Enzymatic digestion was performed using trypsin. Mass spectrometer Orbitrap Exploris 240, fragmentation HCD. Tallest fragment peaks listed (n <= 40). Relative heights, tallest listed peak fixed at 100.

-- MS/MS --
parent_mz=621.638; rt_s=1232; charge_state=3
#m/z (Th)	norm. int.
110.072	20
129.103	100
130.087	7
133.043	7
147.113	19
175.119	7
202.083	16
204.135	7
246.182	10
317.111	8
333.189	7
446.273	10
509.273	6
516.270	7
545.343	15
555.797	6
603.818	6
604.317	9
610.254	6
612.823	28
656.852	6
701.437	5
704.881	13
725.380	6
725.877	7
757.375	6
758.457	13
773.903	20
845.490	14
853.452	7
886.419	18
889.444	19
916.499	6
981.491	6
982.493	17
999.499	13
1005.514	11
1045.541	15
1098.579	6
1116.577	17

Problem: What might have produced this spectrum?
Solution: {"SNDPHGLHC[Carbamidomethyl]SGGVVLASR": 0.99}

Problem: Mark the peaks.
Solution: 110.072 = imm(H), 133.043 = imm(C(cam)), 175.119 = y1, 202.083 = b2, 317.111 = b3, 333.189 = y3, 446.273 = y4, 516.270 = y15³⁺, 545.343 = y5, 610.254 = b12²⁺, 656.852 = y13²⁺, 701.437 = y7, 725.380 = y14²⁺, 725.877 = y14²⁺ isotope, 758.457 = y8, 773.903 = y15²⁺, 845.490 = y9, 1005.514 = y10